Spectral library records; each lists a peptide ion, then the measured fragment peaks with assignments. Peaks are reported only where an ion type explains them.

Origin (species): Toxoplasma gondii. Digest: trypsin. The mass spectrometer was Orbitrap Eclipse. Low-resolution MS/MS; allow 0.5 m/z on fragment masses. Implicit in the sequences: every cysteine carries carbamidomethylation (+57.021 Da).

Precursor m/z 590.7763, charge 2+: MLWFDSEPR
(86.06, 99) [imm. L/I] (120.08, 37) [imm. F] (157.11, 25) [y(1)-H2O] (159.09, 74) [imm. W] (217.14, 96) [a(2)]
(245.11, 31) [b(2)] (272.17, 62) [y(2)] (488.26, 48) [y(4)] (603.36, 40) [y(5)] (750.39, 100) [y(6)]
(751.43, 44) [y(6) 13C] (936.48, 87) [y(7)] (937.46, 42) [y(7) 13C]
Certainty: near certain

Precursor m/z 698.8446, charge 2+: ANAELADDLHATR
(175.03, 22) [y(1)] (186.12, 64) [b(2)] (257.17, 43) [b(3)] (276.16, 15) [y(2)] (347.27, 25) [y(3)]
(358.14, 17) [a(4)] (369.24, 32) [b(4)-NH3] (386.19, 23) [b(4)] (484.27, 31) [y(4)] (499.28, 18) [b(5)]
(506.62, 19) [y(9)(2+)] (597.45, 34) [y(5)] (611.85, 16) [b(12)(2+)] (712.42, 32) [y(6)] (827.47, 41) [y(7)]
(828.50, 24) [y(7) 13C] (898.51, 100) [y(8)] (899.48, 49) [y(8) 13C] (1011.59, 93) [y(9)] (1012.54, 28) [y(9) 13C]
(1140.71, 31) [y(10)] (1211.74, 28) [y(11)] (1212.82, 18) [y(11) 13C]
Certainty: near certain

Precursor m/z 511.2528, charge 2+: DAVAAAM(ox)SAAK
(129.20, 43) [y(1)-H2O] (147.14, 38) [y(1)] (159.04, 49) [a(2)] (169.09, 34) [b(2)-H2O] (187.09, 100) [b(2)]
(286.15, 51) [b(3)] (594.37, 37) [y(6)] (665.41, 67) [y(7)] (666.39, 28) [y(7) 13C] (736.47, 91) [y(8)]
(737.47, 40) [y(8) 13C]
Certainty: near certain

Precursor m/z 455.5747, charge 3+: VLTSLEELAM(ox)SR
(175.20, 20) [y(1)] (185.16, 42) [a(2)] (213.12, 28) [b(2)] (262.22, 25) [y(2)] (296.25, 12) [b(3)-H2O]
(383.24, 19) [b(4)-H2O] (409.24, 36) [y(3)] (410.21, 14) [y(3) 13C] (480.27, 100) [y(4)] (481.23, 24) [y(4) 13C]
(593.42, 35) [y(5)] (722.48, 29) [y(6)]
Certainty: near certain